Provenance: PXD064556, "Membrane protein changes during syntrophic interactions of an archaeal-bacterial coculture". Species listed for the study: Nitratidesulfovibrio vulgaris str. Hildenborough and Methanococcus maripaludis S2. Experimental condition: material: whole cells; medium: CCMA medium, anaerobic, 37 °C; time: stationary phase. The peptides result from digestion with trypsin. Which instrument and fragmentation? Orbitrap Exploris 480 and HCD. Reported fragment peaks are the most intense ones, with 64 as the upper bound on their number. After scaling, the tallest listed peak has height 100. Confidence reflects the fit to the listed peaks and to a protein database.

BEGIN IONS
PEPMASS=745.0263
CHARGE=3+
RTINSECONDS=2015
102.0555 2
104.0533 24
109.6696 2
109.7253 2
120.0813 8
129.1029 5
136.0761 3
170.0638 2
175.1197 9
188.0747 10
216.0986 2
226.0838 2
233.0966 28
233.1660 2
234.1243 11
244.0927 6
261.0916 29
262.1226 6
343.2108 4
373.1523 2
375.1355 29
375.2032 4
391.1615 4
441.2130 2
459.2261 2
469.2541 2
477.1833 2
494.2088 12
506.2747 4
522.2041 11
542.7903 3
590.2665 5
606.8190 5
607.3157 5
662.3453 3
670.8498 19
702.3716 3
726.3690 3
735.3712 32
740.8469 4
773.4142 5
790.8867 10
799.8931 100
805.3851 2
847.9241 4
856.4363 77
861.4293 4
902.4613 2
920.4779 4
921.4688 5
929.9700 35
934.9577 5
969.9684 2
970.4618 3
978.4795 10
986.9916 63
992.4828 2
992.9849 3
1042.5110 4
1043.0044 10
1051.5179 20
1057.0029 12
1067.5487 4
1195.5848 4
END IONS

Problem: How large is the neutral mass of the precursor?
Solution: 2232.057 Da, the result of (m/z minus 1.00728) times 3.

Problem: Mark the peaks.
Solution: y1 at 175.1197, y3 at 343.2108, y4 at 506.2747, y8²⁺ at 469.2541, y9²⁺ at 542.7903, y10²⁺ at 606.8190, y11²⁺ at 670.8498, y12²⁺ at 735.3712, y13²⁺ at 799.8931, y14²⁺ at 856.4363, y15²⁺ at 929.9700, y16²⁺ at 986.9916, y17²⁺ at 1051.5179, b2 at 261.0916, b3 at 375.1355, b4 at 522.2041, y6-NH3 at 702.3716, y7-NH3 at 773.4142, y8-NH3 at 920.4779, y9-NH3 at 1067.5487, y12-H2O²⁺ at 726.3690, y13-H2O²⁺ at 790.8867, y14-NH3²⁺ at 847.9241, y16-NH3²⁺ at 978.4795, y17-H2O²⁺ at 1042.5110, y17-NH3²⁺ at 1043.0044, a2 at 233.0966, a4 at 494.2088, internal-EN-CO at 216.0986, internal-EN-H2O at 226.0838, internal-EN at 244.0927, internal-ENF-H2O at 373.1523, internal-NFI at 375.2032, internal-ENF at 391.1615, imm E at 102.0555, imm M at 104.0533, imm F at 120.0813, imm Y at 136.0761, y10²⁺ isotope at 607.3157

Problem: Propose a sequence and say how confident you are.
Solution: MENFIEEQQFFAGRYPAR (0.99)

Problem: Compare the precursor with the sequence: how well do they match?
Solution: The deviation from the calculated m/z of 745.0214 is +6.6 ppm.

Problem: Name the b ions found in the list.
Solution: b2, b3 and b4.